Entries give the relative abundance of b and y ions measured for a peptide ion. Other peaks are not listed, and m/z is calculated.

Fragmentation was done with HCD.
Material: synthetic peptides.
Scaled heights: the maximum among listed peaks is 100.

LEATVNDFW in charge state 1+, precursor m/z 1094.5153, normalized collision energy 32
205.10 23 y(1)
243.13 100 b(2)
314.17 50 b(3)
352.17 39 y(2)
415.22 36 b(4)
514.29 6 b(5)
581.24 3 y(4)
628.33 3 b(6)
680.30 2 y(5)
743.36 13 b(7)

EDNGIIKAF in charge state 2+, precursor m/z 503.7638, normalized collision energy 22
166.09 100 y(1)
237.12 41 y(2)
245.08 15 b(2)
359.12 5 b(3)
365.22 52 y(3)
381.73 6 y(7)^2
416.14 5 b(4)
439.24 3 y(8)^2
478.30 90 y(4)
529.23 11 b(5)
591.39 12 y(5)
642.31 5 b(6)
648.41 23 y(6)
762.45 19 y(7)
841.44 41 b(8)
877.48 5 y(8)

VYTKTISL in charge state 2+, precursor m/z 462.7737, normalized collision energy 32
132.10 44 y(1)
219.13 59 y(2)
263.14 24 b(2)
364.19 5 b(3)
433.27 8 y(4)
561.36 28 y(5)
593.33 11 b(5)
662.41 100 y(6)
793.45 6 b(7)
825.47 33 y(7)